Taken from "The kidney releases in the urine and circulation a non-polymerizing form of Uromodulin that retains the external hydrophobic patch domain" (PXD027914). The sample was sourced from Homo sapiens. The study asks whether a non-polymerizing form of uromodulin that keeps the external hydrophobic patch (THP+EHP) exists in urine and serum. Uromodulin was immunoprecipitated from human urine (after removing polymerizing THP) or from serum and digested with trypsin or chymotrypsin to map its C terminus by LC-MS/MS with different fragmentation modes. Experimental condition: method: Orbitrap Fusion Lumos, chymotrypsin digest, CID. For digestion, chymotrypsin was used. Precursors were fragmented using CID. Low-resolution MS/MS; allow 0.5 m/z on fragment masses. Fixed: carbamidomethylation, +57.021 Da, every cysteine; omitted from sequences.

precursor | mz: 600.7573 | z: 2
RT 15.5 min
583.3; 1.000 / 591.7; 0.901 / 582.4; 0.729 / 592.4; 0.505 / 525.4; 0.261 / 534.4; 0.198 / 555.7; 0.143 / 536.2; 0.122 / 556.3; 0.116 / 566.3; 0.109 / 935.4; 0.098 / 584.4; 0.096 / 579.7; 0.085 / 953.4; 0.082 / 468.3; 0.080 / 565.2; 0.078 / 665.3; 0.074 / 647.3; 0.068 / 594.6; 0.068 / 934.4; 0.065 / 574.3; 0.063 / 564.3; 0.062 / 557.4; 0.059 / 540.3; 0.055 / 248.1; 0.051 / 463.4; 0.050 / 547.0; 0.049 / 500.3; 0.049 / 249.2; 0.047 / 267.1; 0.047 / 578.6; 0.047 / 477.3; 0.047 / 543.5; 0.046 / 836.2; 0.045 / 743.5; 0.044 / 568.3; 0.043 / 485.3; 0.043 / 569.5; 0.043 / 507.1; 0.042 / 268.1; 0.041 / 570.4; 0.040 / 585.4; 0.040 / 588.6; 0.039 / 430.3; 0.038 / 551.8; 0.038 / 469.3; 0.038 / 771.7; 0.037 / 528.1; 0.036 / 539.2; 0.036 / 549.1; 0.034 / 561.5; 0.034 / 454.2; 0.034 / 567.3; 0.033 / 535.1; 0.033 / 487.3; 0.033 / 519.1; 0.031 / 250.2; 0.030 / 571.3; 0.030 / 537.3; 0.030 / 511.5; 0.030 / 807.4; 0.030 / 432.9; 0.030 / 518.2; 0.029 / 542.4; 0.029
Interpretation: EHRLECGAND (confidence 99%)
PTMs: only the fixed ones; Formula: C46H73N17O19S; Calculated monoisotopic mass: 1199.4989 Da; Explained intensity: 28%; Bond coverage: 3 of 9; Protein: Uromodulin (UMOD, P07911); Residues: 330-339; Termini: one end was not made by the enzyme
Peaks accounted for: 248.1 y2; 934.4 y8; 267.1 b2; 953.4 b8; 534.4 b9^2; 807.4 b6-H2O; 935.4 b8-H2O; 525.4 b9-H2O^2; 536.2 y5 or b4; 591.7 prec-H2O^2